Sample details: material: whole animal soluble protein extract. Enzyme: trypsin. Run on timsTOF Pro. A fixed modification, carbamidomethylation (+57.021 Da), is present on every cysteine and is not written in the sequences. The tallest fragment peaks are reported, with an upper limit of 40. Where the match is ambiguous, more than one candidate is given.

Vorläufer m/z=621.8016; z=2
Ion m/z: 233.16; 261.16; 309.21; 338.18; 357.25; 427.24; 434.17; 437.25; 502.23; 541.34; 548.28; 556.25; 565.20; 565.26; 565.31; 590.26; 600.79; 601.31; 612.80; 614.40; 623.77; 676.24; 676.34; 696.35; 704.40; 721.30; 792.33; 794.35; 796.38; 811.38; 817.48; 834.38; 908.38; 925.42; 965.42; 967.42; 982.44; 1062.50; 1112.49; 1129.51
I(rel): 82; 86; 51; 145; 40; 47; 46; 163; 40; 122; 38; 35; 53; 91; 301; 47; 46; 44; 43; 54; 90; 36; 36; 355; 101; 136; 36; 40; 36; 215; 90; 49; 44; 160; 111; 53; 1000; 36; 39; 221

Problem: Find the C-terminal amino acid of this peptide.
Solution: Arginine, written R.

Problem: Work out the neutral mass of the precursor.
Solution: First m/z − 1.00728, then × 2: 1241.589 Da.

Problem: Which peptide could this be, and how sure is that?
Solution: LFGNDMQVYR
Posterior probability: 99%
Other candidates: -

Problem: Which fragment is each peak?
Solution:
233.16: a2
261.16: b2
338.18: y2
434.17: internal-FGND
437.25: y3
548.28: y4-NH3
565.26: y9++
565.31: y4
612.80: precursor-H2O++
696.35: y5
794.35: y6-NH3
811.38: y6
925.42: y7
965.42: y8-NH3
982.44: y8
1112.49: y9-NH3
1129.51: y9

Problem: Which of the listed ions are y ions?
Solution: y2, y3, y4, y5, y6, y7, y8 and y9.

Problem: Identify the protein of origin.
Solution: Small ribosomal subunit protein bS6m (XAT740_LOCUS49888, A0A816C0E8, Adineta ricciae), residues 51 to 60; it is shared, with other genes numbering 1.

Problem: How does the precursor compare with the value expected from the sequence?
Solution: The mass error is +1.9 ppm, as the calculated m/z is 621.8004.

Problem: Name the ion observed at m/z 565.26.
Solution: For m/z 565.26, the assignment is y9++: the last 9 residues (FGNDMQVYR), charge 2+.